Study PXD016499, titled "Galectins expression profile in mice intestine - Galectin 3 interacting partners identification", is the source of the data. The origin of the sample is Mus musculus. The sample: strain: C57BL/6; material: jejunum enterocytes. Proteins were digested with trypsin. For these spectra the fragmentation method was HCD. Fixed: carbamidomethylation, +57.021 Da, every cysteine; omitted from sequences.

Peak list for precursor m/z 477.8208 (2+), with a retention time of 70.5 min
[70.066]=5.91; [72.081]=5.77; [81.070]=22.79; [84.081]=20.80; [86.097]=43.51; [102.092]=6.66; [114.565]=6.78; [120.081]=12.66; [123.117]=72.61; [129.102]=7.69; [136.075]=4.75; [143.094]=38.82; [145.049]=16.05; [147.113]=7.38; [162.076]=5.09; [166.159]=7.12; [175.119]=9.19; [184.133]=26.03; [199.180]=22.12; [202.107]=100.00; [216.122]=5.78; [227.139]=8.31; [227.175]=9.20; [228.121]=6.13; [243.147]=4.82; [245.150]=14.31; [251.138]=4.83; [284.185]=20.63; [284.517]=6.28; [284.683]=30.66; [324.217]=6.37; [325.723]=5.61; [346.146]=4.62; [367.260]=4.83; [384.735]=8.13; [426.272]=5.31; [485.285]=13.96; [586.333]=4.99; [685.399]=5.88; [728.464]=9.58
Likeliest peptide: ILLQNLLK
Confidence: fair
Precursor neutral mass: 953.627 Da
Fragment assignments: 86.097 immonium L/I, 199.180 a2, 84.081 immonium K-NH3, 728.464 y6, 227.175 b2, 129.102 y1-H2O, 147.113 y1